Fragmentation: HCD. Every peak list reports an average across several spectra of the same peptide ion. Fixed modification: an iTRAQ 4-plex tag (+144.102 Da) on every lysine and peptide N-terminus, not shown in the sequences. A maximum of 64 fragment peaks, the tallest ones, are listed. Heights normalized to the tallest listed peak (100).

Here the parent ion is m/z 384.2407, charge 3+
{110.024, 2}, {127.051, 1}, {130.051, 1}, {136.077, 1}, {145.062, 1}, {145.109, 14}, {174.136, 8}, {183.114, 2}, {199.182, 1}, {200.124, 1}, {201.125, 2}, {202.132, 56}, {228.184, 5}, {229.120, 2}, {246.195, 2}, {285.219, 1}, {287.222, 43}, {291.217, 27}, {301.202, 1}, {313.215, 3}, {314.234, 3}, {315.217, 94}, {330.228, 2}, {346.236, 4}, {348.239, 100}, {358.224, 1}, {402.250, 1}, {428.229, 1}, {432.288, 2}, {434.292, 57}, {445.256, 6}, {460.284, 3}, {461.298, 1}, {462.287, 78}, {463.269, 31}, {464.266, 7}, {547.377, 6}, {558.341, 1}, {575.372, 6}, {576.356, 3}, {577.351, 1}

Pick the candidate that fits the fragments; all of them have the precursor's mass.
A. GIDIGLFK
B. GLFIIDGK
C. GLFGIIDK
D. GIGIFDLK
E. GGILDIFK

B
The matched b and y ions number 3 for A, 8 for B, 4 for C, 3 for D and 2 for E.

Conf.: high, 99%
Fragment assignments:
ion	m/z
tag ion	145.109
a1+	174.136
int ID-CO	201.125
b1+	202.132
int ID	229.120
a2+	287.222
y1+	291.217
b2+	315.217
y2-H2O+	330.228
y2+	348.239
a3+	434.292
y3-H2O+	445.256
b3+	462.287
y3+	463.269
y3+ 13C	464.266
a4+	547.377
y4-H2O+	558.341
b4+	575.372
y4+	576.356
y4+ 13C	577.351